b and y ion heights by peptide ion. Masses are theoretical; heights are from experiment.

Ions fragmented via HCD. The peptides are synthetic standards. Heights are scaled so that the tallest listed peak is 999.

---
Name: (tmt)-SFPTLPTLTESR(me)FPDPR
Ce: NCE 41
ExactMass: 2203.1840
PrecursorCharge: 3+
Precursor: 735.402
mz_array: [175.119, 272.172, 317.202, 464.271, 561.323, 662.371, 775.455, 967.017, 973.556]
intensity_array: [340, 999, 290, 170, 10, 80, 70, 20, 10]
annotation: ["y_1", "y_2", "b_1", "b_2", "b_3", "b_4", "b_5", "b_15²⁺", "b_7"]

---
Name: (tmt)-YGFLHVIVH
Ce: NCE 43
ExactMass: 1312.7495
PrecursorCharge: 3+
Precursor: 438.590
mz_array: [156.077, 255.145, 302.682, 368.229, 393.234, 424.237, 450.255, 467.298, 597.323, 710.407, 847.466]
intensity_array: [999, 210, 30, 40, 270, 70, 819, 30, 789, 500, 20]
annotation: ["y_1", "y_2", "y_5²⁺", "y_3", "b_1", "b_5²⁺", "b_2", "y_4", "b_3", "b_4", "b_5"]

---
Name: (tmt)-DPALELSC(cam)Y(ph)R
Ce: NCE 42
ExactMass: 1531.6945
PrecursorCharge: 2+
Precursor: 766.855
mz_array: [175.119, 345.197, 418.149, 442.250, 513.287, 578.179, 626.371, 665.211, 755.414, 778.295, 868.498, 907.338, 955.530, 1020.422, 1188.512]
intensity_array: [200, 999, 60, 70, 220, 40, 170, 80, 240, 130, 40, 30, 20, 40, 280]
annotation: ["y_1", "b_1", "y_2", "b_2", "b_3", "y_3", "b_4", "y_4", "b_5", "y_5", "b_6", "y_6", "b_7", "y_7", "y_9"]

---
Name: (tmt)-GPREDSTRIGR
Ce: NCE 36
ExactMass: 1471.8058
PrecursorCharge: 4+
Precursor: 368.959
mz_array: [173.116, 175.119, 232.140, 251.166, 270.676, 287.192, 301.690, 335.198, 376.870, 384.244, 392.711, 396.214, 402.720, 436.227, 467.241, 486.751]
intensity_array: [10, 180, 350, 60, 50, 360, 999, 40, 80, 20, 340, 40, 130, 509, 130, 80]
annotation: ["y_3²⁺", "y_1", "y_2", "y_4²⁺", "b_3²⁺", "b_1", "y_5²⁺", "b_4²⁺", "b_8³⁺", "b_2", "b_5²⁺", "y_10³⁺", "y_7²⁺", "b_6²⁺", "y_8²⁺", "b_7²⁺"]

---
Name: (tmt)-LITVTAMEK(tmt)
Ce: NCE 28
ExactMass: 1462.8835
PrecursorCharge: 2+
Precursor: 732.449
mz_array: [343.254, 376.276, 456.338, 505.318, 557.386, 636.359, 656.454, 707.396, 757.502, 808.444, 828.539, 907.512, 959.580, 1008.560, 1088.622, 1121.644]
intensity_array: [948, 948, 999, 245, 540, 275, 469, 500, 275, 754, 224, 285, 102, 642, 214, 377]
annotation: ["b_1", "y_1", "b_2", "y_2", "b_3", "y_3", "b_4", "y_4", "b_5", "y_5", "b_6", "y_6", "b_7", "y_7", "b_8", "y_8"]

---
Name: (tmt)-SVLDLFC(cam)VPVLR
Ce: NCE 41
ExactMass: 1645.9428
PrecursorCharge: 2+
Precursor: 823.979
mz_array: [175.119, 288.203, 317.202, 387.271, 416.271, 484.324, 529.355, 583.393, 644.382, 743.423, 757.466, 890.492, 904.534, 1003.576, 1064.565, 1118.603, 1163.633, 1231.687, 1330.755]
intensity_array: [599, 80, 619, 20, 400, 330, 180, 90, 999, 100, 480, 120, 290, 539, 180, 140, 60, 120, 60]
annotation: ["y_1", "y_2", "b_1", "y_3", "b_2", "y_4", "b_3", "y_5", "b_4", "y_6", "b_5", "y_7", "b_6", "y_8", "b_7", "y_9", "b_8", "y_10", "y_11"]

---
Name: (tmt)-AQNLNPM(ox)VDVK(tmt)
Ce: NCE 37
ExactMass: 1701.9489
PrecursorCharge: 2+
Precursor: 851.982
mz_array: [301.207, 376.276, 429.266, 467.267, 475.344, 543.309, 590.371, 656.393, 689.440, 770.436, 836.475, 867.489, 933.528, 1014.524, 1047.571, 1228.619]
intensity_array: [370, 539, 360, 30, 999, 599, 250, 410, 120, 719, 10, 40, 80, 10, 20, 20]
annotation: ["b_1", "y_1", "b_2", "y_6²⁺", "y_2", "b_3", "y_3", "b_4", "y_4", "b_5", "y_5", "b_6", "y_6", "b_7", "y_7", "b_9"]

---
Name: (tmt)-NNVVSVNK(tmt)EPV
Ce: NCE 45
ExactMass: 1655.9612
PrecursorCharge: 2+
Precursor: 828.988
mz_array: [215.139, 344.213, 458.256, 557.324, 656.393, 657.401, 701.440, 721.922, 743.425, 815.482, 842.493, 914.551, 956.536, 1001.583]
intensity_array: [110, 470, 999, 659, 390, 60, 50, 50, 330, 90, 70, 30, 150, 50]
annotation: ["y_2", "b_1", "b_2", "b_3", "b_4", "b_8²⁺", "y_4", "b_9²⁺", "b_5", "y_5", "b_6", "y_6", "b_7", "y_7"]

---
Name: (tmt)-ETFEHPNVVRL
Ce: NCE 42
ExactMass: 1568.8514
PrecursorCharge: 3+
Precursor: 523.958
mz_array: [132.102, 288.203, 349.221, 359.213, 387.271, 417.751, 437.219, 460.260, 486.340, 542.767, 600.383, 606.330, 607.329, 697.436, 736.371, 834.494, 873.430]
intensity_array: [121, 69, 52, 276, 138, 17, 121, 586, 207, 52, 551, 52, 637, 879, 999, 52, 86]
annotation: ["y_1", "y_2", "y_6²⁺", "b_1", "y_3", "y_7²⁺", "b_5²⁺", "b_2", "y_4", "b_7²⁺", "y_5", "y_10²⁺", "b_3", "y_6", "b_4", "y_7", "b_5"]

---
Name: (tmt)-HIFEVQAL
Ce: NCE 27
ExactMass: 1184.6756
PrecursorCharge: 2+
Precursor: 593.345
mz_array: [132.102, 203.139, 331.198, 367.229, 378.716, 428.250, 430.266, 480.313, 492.279, 527.798, 627.382, 756.424, 855.493, 983.551, 1054.588]
intensity_array: [90, 150, 80, 40, 539, 410, 20, 110, 999, 589, 110, 370, 460, 160, 40]
annotation: ["y_1", "y_2", "y_3", "b_1", "b_4²⁺", "b_5²⁺", "y_4", "b_2", "b_6²⁺", "b_7²⁺", "b_3", "b_4", "b_5", "b_6", "b_7"]

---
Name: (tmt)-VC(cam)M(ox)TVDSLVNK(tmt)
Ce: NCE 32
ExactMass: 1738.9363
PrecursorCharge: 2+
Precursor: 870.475
mz_array: [329.239, 376.276, 489.269, 490.319, 589.387, 636.305, 702.471, 737.352, 789.503, 836.421, 904.530, 951.448, 1003.599, 1104.646, 1151.564, 1250.632, 1364.675, 1411.712]
intensity_array: [789, 609, 300, 709, 380, 90, 190, 100, 999, 80, 400, 290, 350, 230, 120, 120, 50, 80]
annotation: ["b_1", "y_1", "b_2", "y_2", "y_3", "b_3", "y_4", "b_4", "y_5", "b_5", "y_6", "b_6", "y_7", "y_8", "b_8", "b_9", "b_10", "y_10"]